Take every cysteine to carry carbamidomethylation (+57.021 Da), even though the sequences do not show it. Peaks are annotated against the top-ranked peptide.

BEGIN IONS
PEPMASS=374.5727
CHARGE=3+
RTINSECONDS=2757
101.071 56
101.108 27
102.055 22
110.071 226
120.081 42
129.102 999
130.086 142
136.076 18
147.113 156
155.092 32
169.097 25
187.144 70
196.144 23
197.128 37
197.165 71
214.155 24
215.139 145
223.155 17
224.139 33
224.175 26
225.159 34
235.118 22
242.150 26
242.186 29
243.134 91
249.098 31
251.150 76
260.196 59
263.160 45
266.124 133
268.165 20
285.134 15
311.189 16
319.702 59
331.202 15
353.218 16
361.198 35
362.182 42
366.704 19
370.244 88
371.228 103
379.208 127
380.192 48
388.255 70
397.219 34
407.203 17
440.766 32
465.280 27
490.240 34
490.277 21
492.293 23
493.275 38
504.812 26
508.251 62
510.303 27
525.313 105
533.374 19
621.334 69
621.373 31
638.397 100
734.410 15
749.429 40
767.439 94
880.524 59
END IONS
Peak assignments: y1 +K 147.11 | y2 +L 260.20 | y3 +Q 388.26 | y4 +H 525.31 | y4²⁺ 263.16 | y5 +L 638.40 | y5²⁺ 319.70 | y6 +E 767.44 | y7 +L 880.52 | y7²⁺ 440.77 | y8²⁺ +K 504.81 | b2 +IK 242.19 | y1-H2O 129.10 | y1-NH3 130.09 | y3-H2O 370.24 | y3-NH3 371.23 | y5-NH3 621.37 | y5-NH3²⁺ 311.19 | y6-H2O 749.43 | b2-H2O 224.18 | b2-NH3 225.16 | internal-ELH-H2O 362.18 | internal-LHQ 379.21 | internal-ELH 380.19 | internal-LHQL 492.29 | internal-LELH 493.28 | internal-ELHQ 508.25 | immonium Q 101.07 | immonium K 101.11 | immonium E 102.06 | immonium H 110.07
Plausible peptides: {"IKLELHQLK": "99%"}
Modified residues: none
Elemental formula: C52H92N14O13
Bonds covered: 8 of 8
Source protein: Mitochondrial calcium uniporter regulator 1 (Mcur1, Q9CXD6)
Order not fixed by the main ion series: none

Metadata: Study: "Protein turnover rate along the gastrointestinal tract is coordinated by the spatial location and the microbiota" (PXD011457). The sample was obtained from Mus musculus. The sample: fraction: SAX fraction pH 11. Protease for the digest: trypsin. Fragmentation | HCD.